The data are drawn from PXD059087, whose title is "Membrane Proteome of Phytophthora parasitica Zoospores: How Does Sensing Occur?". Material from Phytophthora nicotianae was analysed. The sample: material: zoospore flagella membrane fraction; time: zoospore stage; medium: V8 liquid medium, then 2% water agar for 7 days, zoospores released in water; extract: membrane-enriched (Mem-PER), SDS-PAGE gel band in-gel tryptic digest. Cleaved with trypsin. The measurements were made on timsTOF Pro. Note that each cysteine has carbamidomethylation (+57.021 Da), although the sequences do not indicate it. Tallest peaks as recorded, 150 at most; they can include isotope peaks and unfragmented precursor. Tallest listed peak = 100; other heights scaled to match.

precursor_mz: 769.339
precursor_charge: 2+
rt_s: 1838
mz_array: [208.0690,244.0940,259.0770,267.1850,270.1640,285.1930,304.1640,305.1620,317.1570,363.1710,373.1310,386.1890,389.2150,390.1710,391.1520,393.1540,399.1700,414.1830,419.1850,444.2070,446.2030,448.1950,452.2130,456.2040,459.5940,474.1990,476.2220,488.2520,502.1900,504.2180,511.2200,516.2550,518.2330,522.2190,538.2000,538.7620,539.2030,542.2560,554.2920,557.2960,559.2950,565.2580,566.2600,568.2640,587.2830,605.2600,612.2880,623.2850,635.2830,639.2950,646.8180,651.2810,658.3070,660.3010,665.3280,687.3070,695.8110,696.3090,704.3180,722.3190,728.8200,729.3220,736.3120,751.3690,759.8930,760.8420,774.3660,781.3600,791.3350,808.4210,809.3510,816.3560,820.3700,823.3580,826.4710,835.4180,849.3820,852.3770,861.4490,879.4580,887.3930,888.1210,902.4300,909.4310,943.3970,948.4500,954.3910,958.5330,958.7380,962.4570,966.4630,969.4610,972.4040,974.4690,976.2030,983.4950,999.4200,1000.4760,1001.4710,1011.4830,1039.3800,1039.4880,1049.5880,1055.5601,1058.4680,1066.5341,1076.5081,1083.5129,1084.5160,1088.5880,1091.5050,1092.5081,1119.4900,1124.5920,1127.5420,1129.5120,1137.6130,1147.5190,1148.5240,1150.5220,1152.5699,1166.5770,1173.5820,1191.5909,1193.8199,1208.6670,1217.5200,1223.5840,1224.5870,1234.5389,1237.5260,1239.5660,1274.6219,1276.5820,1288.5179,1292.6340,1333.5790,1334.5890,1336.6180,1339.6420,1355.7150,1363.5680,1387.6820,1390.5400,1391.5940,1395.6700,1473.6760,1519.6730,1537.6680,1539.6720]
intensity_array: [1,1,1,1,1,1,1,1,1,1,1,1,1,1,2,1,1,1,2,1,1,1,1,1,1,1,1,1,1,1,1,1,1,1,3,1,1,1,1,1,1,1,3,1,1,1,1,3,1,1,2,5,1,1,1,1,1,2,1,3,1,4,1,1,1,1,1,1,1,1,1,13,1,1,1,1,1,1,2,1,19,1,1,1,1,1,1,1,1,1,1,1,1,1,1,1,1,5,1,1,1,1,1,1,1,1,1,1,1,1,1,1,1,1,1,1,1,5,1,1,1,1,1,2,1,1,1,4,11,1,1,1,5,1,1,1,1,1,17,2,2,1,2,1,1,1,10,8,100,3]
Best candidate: FGGEM(ox)IASYFDER (confidence 99%)
PTMs: oxidation on M5
Share of listed intensity explained: 59%
Bond coverage: 11 of 12
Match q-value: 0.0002
Order taken from the database: G3-E4
Annotated peaks:
precursor	1537.6680
y7	887.3930
y6	816.3560
y9	1147.5190
y8	1000.4760
b6	651.2810
y5	729.3220
b7	722.3190
y4	566.2600
b5	538.2000
a6	623.2850
y3	419.1850
y2	304.1640
y12 2+	695.8110
b8	809.3510
b9	972.4040
a8	781.3600
b7-H2O	704.3180
b8-H2O	791.3350
b10	1119.4900
b6-CH4SO	587.2830
y9 isotope	1148.5240
b5 isotope	539.2030
y9-H2O 2+	565.2580
y9-CH4SO	1083.5129
b5-CH4SO	474.1990
y8 isotope	1001.4710
b12	1363.5680
y7 2+	444.2070
y9-CH4SO isotope	1084.5160
b9-H2O	954.3910
int EM(ox)I	390.1710
int GGE	244.0940
y11	1333.5790
y9-H2O	1129.5120